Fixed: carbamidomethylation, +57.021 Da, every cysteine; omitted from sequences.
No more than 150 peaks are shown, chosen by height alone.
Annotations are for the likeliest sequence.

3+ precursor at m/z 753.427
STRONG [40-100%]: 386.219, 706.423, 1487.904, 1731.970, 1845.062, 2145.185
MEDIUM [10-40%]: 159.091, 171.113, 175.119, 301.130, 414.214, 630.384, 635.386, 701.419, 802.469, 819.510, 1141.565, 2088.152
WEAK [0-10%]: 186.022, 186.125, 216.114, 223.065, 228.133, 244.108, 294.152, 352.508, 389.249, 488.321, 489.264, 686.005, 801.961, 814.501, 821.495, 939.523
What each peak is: 175.119 is y1, 389.249 is y3, 488.321 is y4, 635.386 is y5, 706.423 is y6, 819.510 is y7, 1487.904 is y13, 801.961 is y14^2, 1731.970 is y15, 1845.062 is y16, 2088.152 is y18, 2145.185 is y19, 171.113 is b2, 228.133 is b3, 414.214 is b4, 1141.565 is b10, 186.125 is y3-H2O^2, 386.219 is a4, 216.114 is int. GW-CO, 244.108 is int. GW, 301.130 is int. GGW, 159.091 is W immonium
Suggested sequence: IGGWIEDVRDIGKLAFVTIR, probability 99%
Modifications: none
Formula: C104H168N28O28
Theoretical neutral mass: 2257.2583 Da
Matched intensity: 89%
Bonds covered: 14 of 19
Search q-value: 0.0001
Source protein: Aspartate--tRNA(Asp) ligase (aspS1, A0A060HLS2)
Position in protein: 24-43
Protein's organism: Nitrososphaera viennensis

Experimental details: The sample was taken from Nitrososphaera viennensis EN76. Experimental condition: strain: EN76; material: cells; treatment: copper limitation (TETA chelator); time: 13 days; extract: TRIzol protein extract. The proteins underwent trypsin digestion. Data acquired on Q Exactive Plus. The peak lists were processed by MaxQuant, which moves fragments of known charge to their 1+ m/z.